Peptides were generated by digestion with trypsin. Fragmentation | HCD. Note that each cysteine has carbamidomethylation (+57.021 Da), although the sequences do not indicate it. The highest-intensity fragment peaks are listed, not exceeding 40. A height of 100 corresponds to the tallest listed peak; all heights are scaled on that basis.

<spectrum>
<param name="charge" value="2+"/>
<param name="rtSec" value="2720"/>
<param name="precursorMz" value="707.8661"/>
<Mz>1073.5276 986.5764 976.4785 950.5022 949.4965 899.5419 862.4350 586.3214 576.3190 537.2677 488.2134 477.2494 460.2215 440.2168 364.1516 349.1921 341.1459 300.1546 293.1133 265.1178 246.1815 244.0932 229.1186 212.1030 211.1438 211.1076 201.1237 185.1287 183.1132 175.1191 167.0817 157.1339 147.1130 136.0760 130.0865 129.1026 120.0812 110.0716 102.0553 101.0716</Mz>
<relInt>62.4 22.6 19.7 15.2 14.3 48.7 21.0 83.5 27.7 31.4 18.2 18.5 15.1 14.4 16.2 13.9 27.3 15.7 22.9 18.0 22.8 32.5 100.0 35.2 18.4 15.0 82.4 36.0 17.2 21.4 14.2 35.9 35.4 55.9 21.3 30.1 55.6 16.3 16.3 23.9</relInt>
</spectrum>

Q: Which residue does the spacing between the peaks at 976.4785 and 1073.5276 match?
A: Delta = 97.0491; match: proline (P) (residue mass 97.0528).

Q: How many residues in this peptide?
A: It has 12 residues.

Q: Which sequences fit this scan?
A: EVIPNFEPQDVK
Chance of being right: 0.99

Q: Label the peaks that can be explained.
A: 147.11 (y1); 246.18 (y2); 586.32 (y5); 862.44 (y7); 976.48 (y8); 1073.53 (y9); 537.27 (y9++); 229.12 (b2); 129.10 (y1-H2O); 130.09 (y1-NH3); 211.11 (b2-H2O); 102.06 (a1); 201.12 (a2); 211.14 (int IP); 212.10 (int PN); 244.09 (int QD); 341.15 (int PQD); 440.22 (int PQDV); 488.21 (int PNFE); 101.07 (Q immonium); 120.08 (F immonium)
Probably mixed in: IADQSPLIVQMAK (2+), giving 185.13 (b2); 300.15 (b3); 349.19 (y3); 477.25 (y4); 576.32 (y5); 899.54 (y8); 986.58 (y9)